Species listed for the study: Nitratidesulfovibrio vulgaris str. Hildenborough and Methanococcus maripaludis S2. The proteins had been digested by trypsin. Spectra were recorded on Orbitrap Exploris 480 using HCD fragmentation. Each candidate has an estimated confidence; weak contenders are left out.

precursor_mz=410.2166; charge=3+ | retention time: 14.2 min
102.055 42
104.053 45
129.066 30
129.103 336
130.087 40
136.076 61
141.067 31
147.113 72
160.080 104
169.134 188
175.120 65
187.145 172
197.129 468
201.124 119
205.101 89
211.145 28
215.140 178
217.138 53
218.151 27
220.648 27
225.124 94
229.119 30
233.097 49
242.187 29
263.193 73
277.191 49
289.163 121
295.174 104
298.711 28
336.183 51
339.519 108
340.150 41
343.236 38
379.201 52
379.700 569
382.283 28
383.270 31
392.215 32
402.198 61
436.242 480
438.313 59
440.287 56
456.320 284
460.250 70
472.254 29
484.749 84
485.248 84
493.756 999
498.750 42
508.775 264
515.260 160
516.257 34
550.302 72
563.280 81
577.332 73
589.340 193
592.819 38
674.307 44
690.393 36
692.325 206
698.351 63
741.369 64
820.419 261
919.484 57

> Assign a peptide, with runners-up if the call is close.
* ELDLSRPENR: 99%

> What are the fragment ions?
y1 = 175.120; y2 = 289.163; y4 = 515.260; y5(2+) = 336.183; y6(2+) = 379.700; y7(2+) = 436.242; y8(2+) = 493.756; y9(2+) = 550.302; y6-17 = 741.369; y8-18(2+) = 484.749; y8-17(2+) = 485.248; b2-18 = 225.124; b3-18 = 340.150; a1 = 102.055; a2 = 215.140; internal LS = 201.124; internal LD = 229.119; internal DLSR = 472.254
Likely also present: TIKLPAPVKEGNSSAK (4+), giving y1 = 147.113; y2 = 218.151; b3 = 343.236; y4 = 392.215; b4 = 456.320; y6 = 563.280; y7 = 692.325; y8 = 820.419; y9 = 919.484